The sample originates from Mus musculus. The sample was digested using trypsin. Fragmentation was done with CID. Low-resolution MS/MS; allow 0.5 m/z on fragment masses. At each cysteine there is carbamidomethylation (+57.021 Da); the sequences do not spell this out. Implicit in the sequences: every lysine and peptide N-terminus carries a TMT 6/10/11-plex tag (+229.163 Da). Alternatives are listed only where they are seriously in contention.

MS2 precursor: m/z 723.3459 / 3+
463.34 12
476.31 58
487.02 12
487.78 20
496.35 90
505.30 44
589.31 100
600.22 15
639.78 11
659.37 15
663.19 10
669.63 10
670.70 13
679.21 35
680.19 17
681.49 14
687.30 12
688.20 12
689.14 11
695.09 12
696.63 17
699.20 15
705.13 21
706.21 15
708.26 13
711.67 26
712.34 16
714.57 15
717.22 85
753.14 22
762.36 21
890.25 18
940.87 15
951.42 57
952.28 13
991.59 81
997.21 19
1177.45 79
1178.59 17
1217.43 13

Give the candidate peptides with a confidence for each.
STSPCQTPEPDNEAHIR, probability 0.99

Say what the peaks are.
{"589.31": "y10^2+", "496.35": "y4", "717.22": "parent-H2O^3+", "991.59": "b7", "1177.45": "y10", "476.31": "y8^2+", "951.42": "y8", "505.30": "b3", "762.36": "b5", "890.25": "b6", "1178.59": "y10 iso1", "940.87": "b15^2+", "952.28": "y8 iso1", "1217.43": "b9", "639.78": "y11^2+"}

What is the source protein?
Ubiquitin carboxyl-terminal hydrolase 20 (Usp20, Q8C6M1), residues 372 to 388.

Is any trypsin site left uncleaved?
No missed sites.

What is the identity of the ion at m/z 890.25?
Assignment for m/z 890.25: b6, i.e. the first 6 residues (STSPCQ), charge 1+.

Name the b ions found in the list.
b3, b5, b6, b7, b9 and b15.